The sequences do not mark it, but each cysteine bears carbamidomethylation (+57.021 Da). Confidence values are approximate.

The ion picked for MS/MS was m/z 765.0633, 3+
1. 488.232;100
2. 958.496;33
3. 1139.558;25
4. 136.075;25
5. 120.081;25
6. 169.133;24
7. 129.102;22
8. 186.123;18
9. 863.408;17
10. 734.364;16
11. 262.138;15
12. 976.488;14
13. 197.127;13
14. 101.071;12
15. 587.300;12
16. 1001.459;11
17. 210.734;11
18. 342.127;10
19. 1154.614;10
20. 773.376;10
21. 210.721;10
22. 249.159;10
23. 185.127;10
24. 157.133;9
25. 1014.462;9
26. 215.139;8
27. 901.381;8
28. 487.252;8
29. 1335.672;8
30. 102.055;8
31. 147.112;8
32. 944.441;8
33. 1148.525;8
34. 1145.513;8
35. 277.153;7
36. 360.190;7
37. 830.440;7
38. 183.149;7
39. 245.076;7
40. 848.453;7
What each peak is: 101.071 = immonium Q, 102.055 = immonium E, 120.081 = immonium F, 129.102 = y1-18, 136.075 = immonium Y, 147.112 = y1, 169.133 = internal PV-28, 186.123 = b2, 197.127 = internal PV, 245.076 = internal ED, 249.159 = internal YL-28, 262.138 = y2, 277.153 = internal YL, 342.127 = internal PED, 360.190 = internal PVY, 487.252 = internal PIFE, 488.232 = y4, 587.300 = y5, 734.364 = y6, 830.440 = b8, 863.408 = y7, 958.496 = b9, 976.488 = y8, 1139.558 = y9, 1154.614 = b11, 1335.672 = y11
Candidate peptides:
- GKPIFESAQPVYLEFVPEDK 0.99
Modifications: none
Calculated monoisotopic mass: 2292.1678 Da
Precursor error: +0.1 ppm
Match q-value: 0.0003
Observed mass: 2292.168 Da
Order taken from the database: G1-K2, P3-A8, P10-V11, P17-E18

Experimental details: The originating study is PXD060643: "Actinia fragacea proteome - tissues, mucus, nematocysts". Sample from Actinia fragacea. Sample details: extract: SDT buffer protein extract, trypsin digest. The protein sample was treated with trypsin for digestion. The measurements were made on Q Exactive HF.